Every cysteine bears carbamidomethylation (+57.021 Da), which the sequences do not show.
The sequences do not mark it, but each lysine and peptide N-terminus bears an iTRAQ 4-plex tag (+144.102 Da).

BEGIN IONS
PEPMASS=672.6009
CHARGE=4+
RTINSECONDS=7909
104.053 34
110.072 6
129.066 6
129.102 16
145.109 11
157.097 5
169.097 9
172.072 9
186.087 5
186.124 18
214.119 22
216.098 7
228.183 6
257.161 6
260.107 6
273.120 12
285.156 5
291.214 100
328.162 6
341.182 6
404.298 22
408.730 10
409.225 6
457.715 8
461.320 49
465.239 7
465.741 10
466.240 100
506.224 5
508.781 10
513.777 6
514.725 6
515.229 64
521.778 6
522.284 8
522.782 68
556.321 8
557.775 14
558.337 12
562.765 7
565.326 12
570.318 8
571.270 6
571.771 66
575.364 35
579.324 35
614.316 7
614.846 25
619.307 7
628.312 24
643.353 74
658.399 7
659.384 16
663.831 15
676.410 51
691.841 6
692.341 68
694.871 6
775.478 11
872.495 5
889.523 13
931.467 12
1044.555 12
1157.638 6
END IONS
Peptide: T(+79.97)KSNDDLLAGMAGGVNVTNGIK
Confidence: possible
Also possible: TKS(+79.97)NDDLLAGMAGGVNVTNGIK - possible
From protein: Cytospin-A (Specc1l, Q2KN98); Taxon: Mus musculus; Measured neutral mass: 2686.374 Da
Labelled peaks under the best match: 104.053 is imm. M; 129.066 is int AG; 129.102 is int GV-CO; 145.109 is tag ion; 157.097 is int GV; 172.072 is int NG; 186.087 is int AGG; 186.124 is int VN-CO; 214.119 is int VN; 216.098 is int TN; 260.107 is int AGM; 273.120 is int TNG; 285.156 is int NGI; 291.214 is y1; 328.162 is int GGVN; 404.298 is y2; 408.730 is b5-H3PO4²⁺; 457.715 is b5²⁺; 461.320 is y3; 466.240 is b6-H3PO4²⁺; 506.224 is b6-H2O²⁺; 515.229 is b6²⁺; 522.782 is b7-H3PO4²⁺; 558.337 is y4-NH3; 562.765 is b7-H2O²⁺; 571.771 is b7²⁺; 575.364 is y4; 579.324 is b8-H3PO4²⁺; 614.846 is b9-H3PO4²⁺; 619.307 is b8-H2O²⁺; 628.312 is b8²⁺; 643.353 is b10-H3PO4²⁺; 658.399 is y5-H2O; 659.384 is y5-NH3; 663.831 is b9²⁺; 676.410 is y5; 692.341 is b10²⁺; 775.478 is y6; 872.495 is y7-NH3; 889.523 is y7; 931.467 is b6-H3PO4; 1044.555 is b7-H3PO4; 1157.638 is b8-H3PO4

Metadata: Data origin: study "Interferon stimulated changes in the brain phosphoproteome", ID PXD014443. Sampled organism(s): Mus musculus. Recorded for this sample: material: primary astrocytes; extract: singly phosphorylated peptides; fraction: 2. Proteins were cut into peptides with trypsin. Note that the instrument was Q Exactive.